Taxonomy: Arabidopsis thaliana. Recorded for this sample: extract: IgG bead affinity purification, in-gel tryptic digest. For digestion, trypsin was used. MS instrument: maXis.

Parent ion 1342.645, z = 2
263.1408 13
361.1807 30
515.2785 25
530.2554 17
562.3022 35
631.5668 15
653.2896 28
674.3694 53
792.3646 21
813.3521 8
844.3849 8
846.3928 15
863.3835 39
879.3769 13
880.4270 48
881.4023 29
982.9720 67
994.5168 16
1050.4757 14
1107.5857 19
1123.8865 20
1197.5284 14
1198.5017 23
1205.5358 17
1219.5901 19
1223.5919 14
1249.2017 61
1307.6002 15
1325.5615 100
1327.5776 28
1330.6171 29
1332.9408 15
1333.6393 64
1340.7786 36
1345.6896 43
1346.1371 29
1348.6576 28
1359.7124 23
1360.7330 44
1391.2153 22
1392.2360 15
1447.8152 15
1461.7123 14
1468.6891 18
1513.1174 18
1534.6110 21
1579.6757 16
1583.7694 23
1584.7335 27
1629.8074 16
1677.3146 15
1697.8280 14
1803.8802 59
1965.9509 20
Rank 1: (+26)-EQVFSTYSDNQPGVLIQVYEGER (confidence 35%)
Assigned peaks:
1325.56 → b(11)
1333.64 → precursor-H2O²⁺
1803.88 → y(16)
880.43 → y(7)
863.38 → b(7)-H2O
361.18 → y(3)
881.40 → b(7)
653.29 → y(5)
1359.71 → y(12)
530.26 → b(4)
1197.53 → b(10)